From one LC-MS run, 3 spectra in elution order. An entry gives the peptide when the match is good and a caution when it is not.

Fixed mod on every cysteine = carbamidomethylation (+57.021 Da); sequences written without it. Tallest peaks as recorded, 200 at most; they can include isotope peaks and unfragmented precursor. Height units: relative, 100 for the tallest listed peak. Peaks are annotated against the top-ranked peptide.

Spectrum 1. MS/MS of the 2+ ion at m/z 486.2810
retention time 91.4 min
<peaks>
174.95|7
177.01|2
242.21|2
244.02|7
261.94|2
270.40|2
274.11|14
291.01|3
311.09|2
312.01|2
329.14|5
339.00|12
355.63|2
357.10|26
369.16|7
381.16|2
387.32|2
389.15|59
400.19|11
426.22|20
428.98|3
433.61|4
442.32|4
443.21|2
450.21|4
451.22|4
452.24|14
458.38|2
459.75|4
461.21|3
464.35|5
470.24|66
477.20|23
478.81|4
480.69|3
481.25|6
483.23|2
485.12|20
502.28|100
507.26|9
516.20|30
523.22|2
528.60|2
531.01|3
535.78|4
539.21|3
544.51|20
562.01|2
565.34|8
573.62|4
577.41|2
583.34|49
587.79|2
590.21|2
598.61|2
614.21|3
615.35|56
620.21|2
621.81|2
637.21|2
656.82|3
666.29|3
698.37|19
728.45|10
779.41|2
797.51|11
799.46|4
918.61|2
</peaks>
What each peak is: y1 at 174.95, y2 at 274.11, y3 at 389.15, y4 at 502.28, y5 at 615.35, y6 at 728.45, y7 at 799.46, y7^2+ at 400.19, b3 at 244.02, b4 at 357.10, b5 at 470.24, b6 at 583.34, b7 at 698.37, b8 at 797.51, b5-18 at 452.24, b6-18 at 565.34, b8-18 at 779.41, a4 at 329.14, precursor-18^2+ at 477.20
Proposed peptides: {"GDALLLDVR": "secure, 98%"}
Theoretical neutral mass: 970.5447 Da | Precursor mass error: +2.8 ppm | Organism: Desulfococcus multivorans | Neutral mass: 970.547 Da

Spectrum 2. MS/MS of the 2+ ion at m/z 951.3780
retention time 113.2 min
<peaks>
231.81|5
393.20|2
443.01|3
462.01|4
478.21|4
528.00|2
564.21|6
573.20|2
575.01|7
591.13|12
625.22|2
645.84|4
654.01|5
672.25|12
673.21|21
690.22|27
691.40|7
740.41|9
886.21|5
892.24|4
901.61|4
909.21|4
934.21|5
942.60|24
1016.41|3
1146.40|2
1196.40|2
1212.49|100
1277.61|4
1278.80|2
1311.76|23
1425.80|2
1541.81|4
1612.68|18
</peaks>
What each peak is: y4 at 478.21, y5 at 625.22, y7 at 886.21, y10 at 1212.49, y11 at 1311.76, y13 at 1541.81, b4 at 462.01, b5 at 591.13, b6 at 690.22, b8 at 901.61, b9 at 1016.41, b11 at 1277.61, b14 at 1612.68, b5-18 at 573.20, b6-18 at 672.25, b6-17 at 673.21, b10-17 at 1146.40, precursor-18^2+ at 942.60, b6 isotope at 691.40, b11 isotope at 1278.80
Proposed peptides: {"ACETEVPNDFNFGMDR": "secure, 99%"}
Theoretical neutral mass: 1900.7720 Da | Precursor mass error: -16.1 ppm | Organism: Desulfococcus multivorans | Neutral mass: 1900.741 Da

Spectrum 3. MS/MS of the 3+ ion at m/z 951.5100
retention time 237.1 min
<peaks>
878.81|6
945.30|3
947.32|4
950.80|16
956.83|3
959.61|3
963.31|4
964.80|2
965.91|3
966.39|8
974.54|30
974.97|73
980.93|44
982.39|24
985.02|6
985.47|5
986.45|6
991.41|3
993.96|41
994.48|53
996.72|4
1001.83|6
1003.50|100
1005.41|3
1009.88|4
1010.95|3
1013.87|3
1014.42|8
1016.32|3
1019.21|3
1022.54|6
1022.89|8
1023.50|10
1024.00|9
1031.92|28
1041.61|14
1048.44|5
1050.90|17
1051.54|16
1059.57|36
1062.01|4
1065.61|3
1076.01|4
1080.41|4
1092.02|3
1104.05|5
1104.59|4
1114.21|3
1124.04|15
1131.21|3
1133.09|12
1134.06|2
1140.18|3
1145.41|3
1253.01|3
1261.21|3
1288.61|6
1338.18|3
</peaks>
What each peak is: none made
Proposed peptides: not identified
Neutral mass: 2851.508 Da

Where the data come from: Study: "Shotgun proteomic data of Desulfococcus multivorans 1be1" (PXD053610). Taxonomy: Desulfococcus multivorans DSM 2059. Sample conditions: strain: 1be1 (DSM 2059); material: cells; extract: whole-cell lysate, tryptic digest (soluble proteins, shotgun). For digestion, trypsin was used. Mass spectrometer: Bruker Daltonics amaZon series. Fragments were measured at unit resolution, so match them within 0.5 m/z.